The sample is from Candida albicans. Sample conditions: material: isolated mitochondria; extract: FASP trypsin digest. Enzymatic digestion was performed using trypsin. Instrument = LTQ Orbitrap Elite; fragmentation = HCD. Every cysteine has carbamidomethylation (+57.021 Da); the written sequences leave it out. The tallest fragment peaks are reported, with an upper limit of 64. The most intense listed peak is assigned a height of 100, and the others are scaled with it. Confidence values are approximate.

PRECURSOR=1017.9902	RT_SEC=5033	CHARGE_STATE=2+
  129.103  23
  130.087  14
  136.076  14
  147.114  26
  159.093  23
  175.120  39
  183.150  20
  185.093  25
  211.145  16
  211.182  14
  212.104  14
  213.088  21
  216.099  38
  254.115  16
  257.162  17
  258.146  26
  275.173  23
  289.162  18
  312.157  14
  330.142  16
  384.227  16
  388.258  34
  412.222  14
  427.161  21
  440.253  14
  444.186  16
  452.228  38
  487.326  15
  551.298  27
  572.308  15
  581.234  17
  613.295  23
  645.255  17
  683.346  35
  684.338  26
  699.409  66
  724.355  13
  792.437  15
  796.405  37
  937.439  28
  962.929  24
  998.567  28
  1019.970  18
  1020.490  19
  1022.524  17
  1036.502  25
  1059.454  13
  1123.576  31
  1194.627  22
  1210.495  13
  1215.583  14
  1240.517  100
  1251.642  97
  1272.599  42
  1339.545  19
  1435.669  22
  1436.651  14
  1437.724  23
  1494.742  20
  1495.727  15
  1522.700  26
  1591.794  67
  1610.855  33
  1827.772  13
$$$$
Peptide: NTNNPGWGATTEQIVYNR
Estimated confidence: very strong
Intensity explained: 37%; Cleavages seen: 14 of 17; Taxon: Candida albicans
Identified fragments:
  136.08 Y immonium
  159.09 W immonium
  175.12 y1
  216.10 b2
  289.16 y2
  330.14 b3
  427.16 b4-NH3
  444.19 b4
  452.23 y3
  551.30 y4
  581.23 b6-NH3
  792.44 y6
  796.41 y14²⁺
  1022.52 y8
  1123.58 y9
  1194.63 y10
  1251.64 y11
  1437.72 y12
  1494.74 y13
  1591.79 y14